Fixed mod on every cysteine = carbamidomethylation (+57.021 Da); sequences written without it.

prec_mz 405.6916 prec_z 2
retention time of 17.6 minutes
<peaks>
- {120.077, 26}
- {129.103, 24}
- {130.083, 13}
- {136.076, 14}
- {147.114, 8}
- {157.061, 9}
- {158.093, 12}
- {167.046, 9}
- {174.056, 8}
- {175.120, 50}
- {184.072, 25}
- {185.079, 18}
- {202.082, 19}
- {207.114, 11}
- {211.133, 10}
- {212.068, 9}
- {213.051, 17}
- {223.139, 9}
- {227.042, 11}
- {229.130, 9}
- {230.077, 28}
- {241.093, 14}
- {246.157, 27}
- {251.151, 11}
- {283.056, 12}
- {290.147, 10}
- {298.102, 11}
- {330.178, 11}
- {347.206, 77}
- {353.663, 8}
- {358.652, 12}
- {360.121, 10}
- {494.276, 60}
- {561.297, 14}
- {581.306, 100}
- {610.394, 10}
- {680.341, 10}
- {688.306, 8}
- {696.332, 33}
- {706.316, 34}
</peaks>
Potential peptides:
  NDSFTAR	0.99
Modified residues: none
Chemical formula: C33H51N11O13
Error: +2.3 ppm
Matched intensity: 56%
Backbone bonds with an ion: 6 of 6
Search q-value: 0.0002
Taxon: Brucella abortus
Observed mass: 809.369 Da
Order not shown by the fragments: none
Fragment ions: 158.093 [y(1)-NH3+] | 175.120 [y(1)+] | 202.082 [a(2)+] | 212.068 [b(2)-H2O+] | 213.051 [b(2)-NH3+] | 229.130 [y(2)-NH3+] | 230.077 [b(2)+] | 246.157 [y(2)+] | 330.178 [y(3)-NH3+] | 347.206 [y(3)+] | 494.276 [y(4)+] | 581.306 [y(5)+] | 696.332 [y(6)+]

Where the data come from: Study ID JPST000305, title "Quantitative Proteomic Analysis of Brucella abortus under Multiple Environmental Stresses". Taxonomy: Brucella abortus. Conditions of this sample: strain: 104-M; material: cells. The enzyme used for digestion was trypsin. The measurements were made on Q Exactive.